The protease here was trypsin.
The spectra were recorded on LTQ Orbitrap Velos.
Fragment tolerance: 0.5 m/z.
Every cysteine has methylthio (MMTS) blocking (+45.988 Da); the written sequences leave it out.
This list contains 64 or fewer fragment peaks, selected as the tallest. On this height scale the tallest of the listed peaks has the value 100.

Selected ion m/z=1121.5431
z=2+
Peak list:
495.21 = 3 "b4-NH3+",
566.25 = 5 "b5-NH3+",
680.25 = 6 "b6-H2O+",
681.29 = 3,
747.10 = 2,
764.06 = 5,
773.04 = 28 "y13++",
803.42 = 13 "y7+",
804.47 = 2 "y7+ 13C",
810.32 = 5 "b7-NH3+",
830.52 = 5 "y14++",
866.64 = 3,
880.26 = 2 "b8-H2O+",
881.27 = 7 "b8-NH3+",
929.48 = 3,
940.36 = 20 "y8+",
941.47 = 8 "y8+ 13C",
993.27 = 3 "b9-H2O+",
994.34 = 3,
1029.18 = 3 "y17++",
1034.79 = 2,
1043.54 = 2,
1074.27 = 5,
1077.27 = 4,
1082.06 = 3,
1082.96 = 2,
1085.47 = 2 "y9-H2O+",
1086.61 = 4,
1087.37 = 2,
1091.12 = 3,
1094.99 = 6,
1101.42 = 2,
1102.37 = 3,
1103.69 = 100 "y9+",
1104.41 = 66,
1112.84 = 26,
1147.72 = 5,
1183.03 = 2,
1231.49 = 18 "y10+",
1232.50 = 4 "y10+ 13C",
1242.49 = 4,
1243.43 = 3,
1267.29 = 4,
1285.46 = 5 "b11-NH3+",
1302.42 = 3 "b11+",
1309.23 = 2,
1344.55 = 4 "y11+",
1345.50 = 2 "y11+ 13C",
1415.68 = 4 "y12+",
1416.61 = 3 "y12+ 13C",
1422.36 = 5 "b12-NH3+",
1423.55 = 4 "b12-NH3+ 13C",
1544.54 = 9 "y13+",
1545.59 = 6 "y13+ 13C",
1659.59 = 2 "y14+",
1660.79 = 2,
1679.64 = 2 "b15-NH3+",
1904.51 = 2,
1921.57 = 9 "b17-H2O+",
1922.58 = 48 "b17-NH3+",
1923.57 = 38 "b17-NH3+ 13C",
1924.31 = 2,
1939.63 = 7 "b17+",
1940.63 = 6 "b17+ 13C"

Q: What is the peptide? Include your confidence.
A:
1) QGYYADEAIKYHGTVQDKR (prob. 99%)